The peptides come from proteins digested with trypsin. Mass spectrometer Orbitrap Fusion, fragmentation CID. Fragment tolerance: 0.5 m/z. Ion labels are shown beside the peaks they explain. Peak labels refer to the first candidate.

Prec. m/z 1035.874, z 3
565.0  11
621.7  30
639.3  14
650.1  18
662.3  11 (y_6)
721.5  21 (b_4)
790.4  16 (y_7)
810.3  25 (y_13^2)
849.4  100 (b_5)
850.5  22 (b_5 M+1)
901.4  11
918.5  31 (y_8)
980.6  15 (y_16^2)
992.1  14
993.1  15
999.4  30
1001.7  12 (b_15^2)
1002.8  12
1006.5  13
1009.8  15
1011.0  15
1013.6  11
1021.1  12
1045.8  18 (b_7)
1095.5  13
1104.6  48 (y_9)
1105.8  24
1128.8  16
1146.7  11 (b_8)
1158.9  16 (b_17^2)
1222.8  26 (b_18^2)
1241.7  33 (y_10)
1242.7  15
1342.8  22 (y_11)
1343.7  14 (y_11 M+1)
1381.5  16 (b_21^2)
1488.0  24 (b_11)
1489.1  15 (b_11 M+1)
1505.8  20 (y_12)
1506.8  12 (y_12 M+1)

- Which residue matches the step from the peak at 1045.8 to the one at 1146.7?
  The gap is 100.9, which matches threonine (T), residue mass 101.0.

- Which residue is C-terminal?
  R = arginine.

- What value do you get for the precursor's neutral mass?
  The neutral mass is 3104.600 Da, from (m/z − 1.00728) × 3.

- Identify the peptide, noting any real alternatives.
  [TMT6plex]-C[Carbamidomethyl]FLAQPVTLLDIYTHWQQTSELGR
Confidence: 0.99